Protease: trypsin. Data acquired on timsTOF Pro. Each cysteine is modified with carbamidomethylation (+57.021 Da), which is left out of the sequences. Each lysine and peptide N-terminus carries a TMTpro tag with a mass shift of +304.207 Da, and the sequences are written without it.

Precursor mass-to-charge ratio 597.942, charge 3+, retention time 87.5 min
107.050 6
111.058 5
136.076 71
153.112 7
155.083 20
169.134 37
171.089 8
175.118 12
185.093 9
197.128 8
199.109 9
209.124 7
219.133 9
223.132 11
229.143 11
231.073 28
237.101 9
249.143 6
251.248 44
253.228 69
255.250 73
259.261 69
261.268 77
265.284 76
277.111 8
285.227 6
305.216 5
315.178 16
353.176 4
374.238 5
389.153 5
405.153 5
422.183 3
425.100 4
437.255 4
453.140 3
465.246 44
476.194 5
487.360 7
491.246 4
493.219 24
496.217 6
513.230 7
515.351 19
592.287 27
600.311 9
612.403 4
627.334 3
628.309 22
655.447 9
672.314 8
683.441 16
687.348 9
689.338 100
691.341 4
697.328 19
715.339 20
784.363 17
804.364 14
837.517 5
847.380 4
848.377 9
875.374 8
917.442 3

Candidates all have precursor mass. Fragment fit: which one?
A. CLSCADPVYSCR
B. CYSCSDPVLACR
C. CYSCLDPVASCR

CYSCLDPVASCR, option C. Compare the matched b and y ions: 3 for A, 6 for B and 11 for C.

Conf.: 99%
Annotated peaks:
175.118  y1
422.183  y3
493.219  y4
592.287  y5
689.338  y6
804.364  y7
917.442  y8
465.246  b1
628.309  b2
715.339  b3
875.374  b4
405.153  y3-NH3
476.194  y4-NH3
672.314  y6-NH3
697.328  b3-H2O
437.255  a1
600.311  a2
687.348  a3
847.380  a4
136.076  Y immonium
305.216  cleaved tag